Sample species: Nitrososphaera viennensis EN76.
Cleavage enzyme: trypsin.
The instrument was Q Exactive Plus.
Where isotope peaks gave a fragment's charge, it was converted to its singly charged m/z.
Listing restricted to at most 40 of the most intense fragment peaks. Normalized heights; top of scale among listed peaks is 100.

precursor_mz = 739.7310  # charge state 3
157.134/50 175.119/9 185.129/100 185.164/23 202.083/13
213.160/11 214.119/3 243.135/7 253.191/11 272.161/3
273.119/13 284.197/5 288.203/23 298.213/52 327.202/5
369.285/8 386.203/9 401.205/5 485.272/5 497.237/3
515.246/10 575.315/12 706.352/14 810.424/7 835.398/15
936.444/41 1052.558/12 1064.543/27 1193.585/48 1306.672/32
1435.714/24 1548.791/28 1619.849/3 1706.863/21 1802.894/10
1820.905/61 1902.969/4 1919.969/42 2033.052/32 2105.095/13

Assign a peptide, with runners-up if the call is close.
IALVNSALEIEKTEMSAEIR
Reliability: 99%

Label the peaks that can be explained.
175.12 y1 +R, 288.20 y2 +I, 575.32 y5 +SAE, 706.35 y6 +M, 835.40 y7 +E, 936.44 y8 +T, 1064.54 y9 +K, 1193.59 y10 +E, 1306.67 y11 +I, 1435.71 y12 +E, 1548.79 y13 +L, 1619.85 y14 +A, 810.42 y14++, 1706.86 y15 +S, 1820.91 y16 +N, 1919.97 y17 +V, 2033.05 y18 +L, 1052.56 y19++ +A, 185.13 b2 +IA, 298.21 b3 +L, 1802.89 y16-H2O, 1902.97 y17-NH3, 157.13 a2, 185.16 internal LV-CO, 202.08 internal NS, 213.16 internal LV, 214.12 internal VN, 243.14 internal LE, 272.16 internal SAL, 273.12 internal NSA, 284.20 internal ALV, 327.20 internal LVN, 386.20 internal NSAL, 401.21 internal SALE

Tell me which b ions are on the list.
b2 and b3.